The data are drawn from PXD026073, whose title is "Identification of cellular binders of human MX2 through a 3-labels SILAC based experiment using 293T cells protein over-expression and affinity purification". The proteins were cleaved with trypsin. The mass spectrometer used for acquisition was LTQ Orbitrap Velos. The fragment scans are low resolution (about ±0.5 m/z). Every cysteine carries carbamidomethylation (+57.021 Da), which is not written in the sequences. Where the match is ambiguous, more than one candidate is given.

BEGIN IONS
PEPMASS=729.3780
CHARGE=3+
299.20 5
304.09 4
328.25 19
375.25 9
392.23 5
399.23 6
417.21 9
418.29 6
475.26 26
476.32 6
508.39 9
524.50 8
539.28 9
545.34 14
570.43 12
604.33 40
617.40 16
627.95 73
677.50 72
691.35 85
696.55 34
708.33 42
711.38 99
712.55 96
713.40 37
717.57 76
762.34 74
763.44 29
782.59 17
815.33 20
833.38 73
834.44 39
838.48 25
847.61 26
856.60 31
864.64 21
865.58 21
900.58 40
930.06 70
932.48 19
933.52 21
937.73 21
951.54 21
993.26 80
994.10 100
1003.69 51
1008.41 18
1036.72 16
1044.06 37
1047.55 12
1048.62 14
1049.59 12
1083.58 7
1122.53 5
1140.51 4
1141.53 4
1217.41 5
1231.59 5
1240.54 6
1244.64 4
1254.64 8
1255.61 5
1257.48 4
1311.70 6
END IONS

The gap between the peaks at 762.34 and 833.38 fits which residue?
The peaks are 71.04 apart, matching alanine (A) with residue mass 71.04.

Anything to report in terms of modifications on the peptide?
Yes, the following: a SILAC label on K6 and a heavy SILAC label on R20.

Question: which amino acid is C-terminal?
R, that is, arginine.

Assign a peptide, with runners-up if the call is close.
AGYTDK(+4)VVIGMDVAASEFFR(+6) - confident, 99%

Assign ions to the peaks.
- y2+, 328.25
- y3+, 475.26
- y4+, 604.33
- y5+, 691.35
- y6+, 762.34
- y7+, 833.38
- y7++, 417.21
- y8+, 932.48
- y9+, 1047.55
- y9++, 524.50
- b8+, 838.48
- b9+, 951.54
- b11++, 570.43
- b12+, 1254.64
- b12++, 627.95
- b13++, 677.50
- b17++, 856.60
- b18++, 930.06
- b19++, 1003.69
- y7-H2O+, 815.33
- b4-H2O+, 375.25
- b9-H2O+, 933.52
- b11-NH3+, 1122.53
- b17-H2O++, 847.61
- y6+ M+1, 763.44
- y7+ M+1, 834.44
- b12+ M+1, 1255.61

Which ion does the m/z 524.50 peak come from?
Identity of m/z 524.50: y9++ - the last 9 residues (DVAASEFFR), charge 2+.